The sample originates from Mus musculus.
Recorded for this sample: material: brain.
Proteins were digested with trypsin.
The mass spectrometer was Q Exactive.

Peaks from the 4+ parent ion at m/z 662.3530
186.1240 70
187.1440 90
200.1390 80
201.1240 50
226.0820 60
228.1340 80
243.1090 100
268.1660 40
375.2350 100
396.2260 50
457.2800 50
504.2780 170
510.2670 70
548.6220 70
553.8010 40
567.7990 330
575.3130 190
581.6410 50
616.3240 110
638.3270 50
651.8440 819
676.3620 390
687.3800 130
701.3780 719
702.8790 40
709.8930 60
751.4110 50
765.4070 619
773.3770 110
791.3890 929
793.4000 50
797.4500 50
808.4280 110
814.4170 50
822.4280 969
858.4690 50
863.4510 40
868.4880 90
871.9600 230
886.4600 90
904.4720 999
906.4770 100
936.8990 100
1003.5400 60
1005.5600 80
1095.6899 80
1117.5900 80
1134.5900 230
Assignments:
- y3, 375.2350
- y4, 504.2780
- y5, 575.3130
- y6, 676.3620
- y7, 791.3890
- y8, 904.4720
- y9, 1003.5400
- y10, 1117.5900
- b7, 797.4500
- b8, 868.4880
- b10, 1134.5900
- b10++, 567.7990
- b11++, 616.3240
- b12++, 651.8440
- b13++, 701.3780
- b14++, 765.4070
- b15++, 822.4280
- b15+++, 548.6220
- b16++, 871.9600
- b16+++, 581.6410
- y7-H2O, 773.3770
- y8-H2O, 886.4600
- b16-NH3++, 863.4510
- internal VQ-CO, 200.1390
- internal SL, 201.1240
- internal VQ, 228.1340
- internal QN, 243.1090
- internal PAV, 268.1660
- internal PAVQ, 396.2260
- internal PAVQN, 510.2670
Best hit: RLEGELVAHEPAVQNVLDTAESLR
Assignment confidence: high
Modifications: none
Chemical formula: C113H188N34O39
Calculated monoisotopic mass: 2645.3773 Da
Matched intensity: 86%
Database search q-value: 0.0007
From protein: Spectrin alpha chain, erythrocytic 1 (Spta1, P08032)
Precursor neutral mass: 2645.383 Da
Order not fixed by the main ion series: R1-V7, H9-E10, S22-R24